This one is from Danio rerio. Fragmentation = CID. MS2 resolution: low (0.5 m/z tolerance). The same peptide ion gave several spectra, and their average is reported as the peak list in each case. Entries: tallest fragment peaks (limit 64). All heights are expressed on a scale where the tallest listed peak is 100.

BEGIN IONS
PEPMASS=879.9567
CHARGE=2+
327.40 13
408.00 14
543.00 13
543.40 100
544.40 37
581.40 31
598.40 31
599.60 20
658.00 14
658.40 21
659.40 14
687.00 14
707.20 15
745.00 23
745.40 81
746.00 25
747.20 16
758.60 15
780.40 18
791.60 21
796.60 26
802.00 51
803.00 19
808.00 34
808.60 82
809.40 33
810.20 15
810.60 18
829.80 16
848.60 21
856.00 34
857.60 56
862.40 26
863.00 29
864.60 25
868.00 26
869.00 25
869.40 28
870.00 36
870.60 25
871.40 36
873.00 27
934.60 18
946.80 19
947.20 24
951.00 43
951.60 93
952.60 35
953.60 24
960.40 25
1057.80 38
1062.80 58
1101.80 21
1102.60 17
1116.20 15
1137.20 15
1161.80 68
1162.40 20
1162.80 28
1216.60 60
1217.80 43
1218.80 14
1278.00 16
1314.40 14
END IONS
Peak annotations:
mz,ion
543.40,y4
658.40,y5 +D
951.60,y8 +PPV
1161.80,y10 +PL
745.00,y13^2 +PDD
802.00,y14^2 +N
598.40,b6
808.60,b8 +PL
1101.80,b11 +PPV
1216.60,b12 +D
934.60,y8-NH3
581.40,y10^2 or b6-NH3
871.40,precursor-H2O^2
544.40,y4 isotope
809.40,b8 isotope
952.60,y8 isotope
Best match: GVNPDDPLPPVDPWLK - 90%
Modified residues: none | Molecular formula: C82H123N19O24 | Share of listed intensity explained: 38% | Bonds covered: 6 of 15